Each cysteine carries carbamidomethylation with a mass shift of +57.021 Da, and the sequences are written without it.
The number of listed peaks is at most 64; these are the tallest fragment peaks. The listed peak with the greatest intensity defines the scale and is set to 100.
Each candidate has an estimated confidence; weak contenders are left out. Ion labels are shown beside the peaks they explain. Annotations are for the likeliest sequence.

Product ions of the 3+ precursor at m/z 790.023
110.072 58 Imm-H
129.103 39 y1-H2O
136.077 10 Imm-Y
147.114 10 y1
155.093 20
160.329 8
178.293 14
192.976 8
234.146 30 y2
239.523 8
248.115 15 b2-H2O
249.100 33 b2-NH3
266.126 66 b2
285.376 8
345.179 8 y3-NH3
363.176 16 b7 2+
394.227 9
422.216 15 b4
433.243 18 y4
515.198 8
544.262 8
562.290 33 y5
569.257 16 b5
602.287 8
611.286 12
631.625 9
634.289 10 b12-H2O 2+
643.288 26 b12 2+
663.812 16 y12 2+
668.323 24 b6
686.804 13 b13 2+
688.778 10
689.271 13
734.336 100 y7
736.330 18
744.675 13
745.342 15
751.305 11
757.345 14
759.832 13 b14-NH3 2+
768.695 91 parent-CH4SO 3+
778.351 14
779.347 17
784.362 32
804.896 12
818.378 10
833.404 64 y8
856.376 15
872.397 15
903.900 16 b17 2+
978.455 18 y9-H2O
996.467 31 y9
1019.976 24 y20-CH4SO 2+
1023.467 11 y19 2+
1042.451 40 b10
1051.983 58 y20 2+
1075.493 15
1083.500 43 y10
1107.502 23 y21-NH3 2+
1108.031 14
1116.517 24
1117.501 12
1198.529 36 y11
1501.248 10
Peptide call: HQGVM[Oxidation]VGMGQ[Deamidated]KDSYVGDEAQSK [very strong]
Modifications: oxidation on M5 and deamidation on Q10 | Elemental formula: C97H154N28O37S2 | Calculated mass: 2367.0471 Da | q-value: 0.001 | Order not shown by the fragments: H1-Q2, M8-Q10, G16-D17, A19-Q20

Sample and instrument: The sample under study is from Homo sapiens. Recorded for this sample: strain: RPMI8226; material: myeloma cell line immunoprecipitate; genotype: transfected with HA-EZH2 plasmid; treatment: anti-HA immunoprecipitation (bait HA-EZH2); extract: anti-HA immunoprecipitate, SDS-PAGE gel band, trypsin digest. Protein cleavage by trypsin. Instrument = LTQ Orbitrap; fragmentation = HCD.